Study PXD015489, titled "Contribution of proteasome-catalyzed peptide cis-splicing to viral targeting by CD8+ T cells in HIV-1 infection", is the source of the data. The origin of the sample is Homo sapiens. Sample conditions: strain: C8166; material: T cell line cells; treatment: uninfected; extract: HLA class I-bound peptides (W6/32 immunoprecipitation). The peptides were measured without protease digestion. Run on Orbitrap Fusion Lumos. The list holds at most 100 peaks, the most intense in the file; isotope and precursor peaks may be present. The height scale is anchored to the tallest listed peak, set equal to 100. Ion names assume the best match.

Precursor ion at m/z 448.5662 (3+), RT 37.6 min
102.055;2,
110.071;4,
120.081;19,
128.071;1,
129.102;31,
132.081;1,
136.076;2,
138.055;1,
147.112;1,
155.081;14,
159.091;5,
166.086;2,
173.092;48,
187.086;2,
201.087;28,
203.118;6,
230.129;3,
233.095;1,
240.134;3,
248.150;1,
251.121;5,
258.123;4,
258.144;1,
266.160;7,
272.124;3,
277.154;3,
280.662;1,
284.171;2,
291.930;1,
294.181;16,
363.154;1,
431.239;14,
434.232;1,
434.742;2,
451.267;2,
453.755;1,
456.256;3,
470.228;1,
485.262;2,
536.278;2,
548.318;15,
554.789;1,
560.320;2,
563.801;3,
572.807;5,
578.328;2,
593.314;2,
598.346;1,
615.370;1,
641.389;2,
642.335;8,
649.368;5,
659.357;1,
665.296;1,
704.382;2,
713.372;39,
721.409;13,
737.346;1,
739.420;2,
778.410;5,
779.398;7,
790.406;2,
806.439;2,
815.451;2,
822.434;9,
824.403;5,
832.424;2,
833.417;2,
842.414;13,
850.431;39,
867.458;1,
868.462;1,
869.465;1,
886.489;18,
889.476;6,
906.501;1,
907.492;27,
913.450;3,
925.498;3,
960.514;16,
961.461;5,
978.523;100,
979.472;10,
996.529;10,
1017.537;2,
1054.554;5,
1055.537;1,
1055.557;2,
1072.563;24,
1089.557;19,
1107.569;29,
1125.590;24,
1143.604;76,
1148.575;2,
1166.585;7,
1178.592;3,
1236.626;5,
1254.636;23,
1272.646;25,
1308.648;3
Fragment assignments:
m/z 102.055: imm E
m/z 110.071: imm H
m/z 120.081: imm F
m/z 159.091: imm W
m/z 166.086: y_1+
m/z 173.092: a_2+
m/z 201.087: b_2+
m/z 230.129: int AW-CO
m/z 258.123: int AW
m/z 266.160: int HK
m/z 272.124: b_3+
m/z 277.154: y_2-NH3+
m/z 294.181: y_2+
m/z 431.239: y_3+
m/z 434.742: y_7-H2O++
m/z 456.256: int ARLD
m/z 485.262: int AWAR
m/z 815.451: y_6+
m/z 886.489: y_7+
m/z 913.450: b_8+
m/z 1054.554: y_8-H2O+
m/z 1055.537: y_8-NH3+
m/z 1055.557: y_8-H2O+ iso1
m/z 1072.563: y_8+
m/z 1125.590: y_9-H2O+
m/z 1143.604: y_9+
m/z 1254.636: y_10-H2O+
m/z 1272.646: y_10+
Suggested sequence: AEAWARLDHKF
ID confidence: high, 99%
Could also be: none in contention
Modifications: none; Theoretical neutral mass: 1342.6782 Da; Mass error: -1.1 ppm; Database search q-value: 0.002; Observed mass: 1342.677 Da; Residues whose order the peaks leave open: R6-D8